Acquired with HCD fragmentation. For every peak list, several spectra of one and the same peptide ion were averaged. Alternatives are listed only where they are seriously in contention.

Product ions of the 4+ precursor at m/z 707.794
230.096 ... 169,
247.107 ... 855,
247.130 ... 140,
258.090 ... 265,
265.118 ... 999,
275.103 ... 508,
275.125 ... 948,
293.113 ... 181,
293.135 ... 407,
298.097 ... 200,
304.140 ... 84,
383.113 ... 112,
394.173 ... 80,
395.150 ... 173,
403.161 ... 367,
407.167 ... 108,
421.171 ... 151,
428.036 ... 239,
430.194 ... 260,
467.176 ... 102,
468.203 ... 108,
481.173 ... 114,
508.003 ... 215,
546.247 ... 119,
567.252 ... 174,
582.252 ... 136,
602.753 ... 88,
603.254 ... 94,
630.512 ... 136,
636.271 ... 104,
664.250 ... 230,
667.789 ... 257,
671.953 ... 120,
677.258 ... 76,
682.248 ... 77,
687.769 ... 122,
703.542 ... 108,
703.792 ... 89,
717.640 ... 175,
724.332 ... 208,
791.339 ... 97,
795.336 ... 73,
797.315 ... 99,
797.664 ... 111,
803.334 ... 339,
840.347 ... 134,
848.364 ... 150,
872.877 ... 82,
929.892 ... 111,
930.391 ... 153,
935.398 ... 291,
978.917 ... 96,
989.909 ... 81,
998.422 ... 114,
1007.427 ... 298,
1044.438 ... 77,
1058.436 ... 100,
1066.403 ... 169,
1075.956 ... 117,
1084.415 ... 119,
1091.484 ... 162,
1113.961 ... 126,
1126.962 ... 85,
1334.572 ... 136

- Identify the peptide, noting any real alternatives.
  EYQPC(cam)HGPDC(cam)HLNEGVSGHSHHHH, firm, 99%

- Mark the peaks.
  - y2 +HH, 293.135
- y3 +H, 430.194
- y4 +H, 567.252
- y6 +HS, 791.339
- y7 +G, 848.364
- y8 +S, 935.398
- y8^2, 468.203
- y10 +GV, 1091.484
- y10^2, 546.247
- y12 +NE, 1334.572
- y12^2, 667.789
- y13^2 +L, 724.332
- y15^2 +C(cam)H, 872.877
- y15^3, 582.252
- y16^2 +D, 930.391
- y17^2 +P, 978.917
- y18^2 +G, 1007.427
- y18^3, 671.953
- y19^2 +H, 1075.956
- y19^3, 717.640
- y21^3 +PC(cam), 803.334
- y21^4, 602.753
- b2 +EY, 293.113
- b3 +Q, 421.171
- b9, 1084.415
- y2-18, 275.125
- y5-18, 636.271
- y18-18^2, 998.422
- b2-18, 275.103
- b3-18, 403.161
- b9-18, 1066.403
- b11-18^2, 682.248
- a2, 265.118
- prec-17^4, 703.542
- internal-PC(cam)-28, 230.096
- internal-PC(cam), 258.090
- internal-C(cam)H, 298.097
- internal-PC(cam)H, 395.150
- internal-HGPD, 407.167
- internal-PC(cam)HGPD, 664.250
- prec-17^4 isotope, 703.792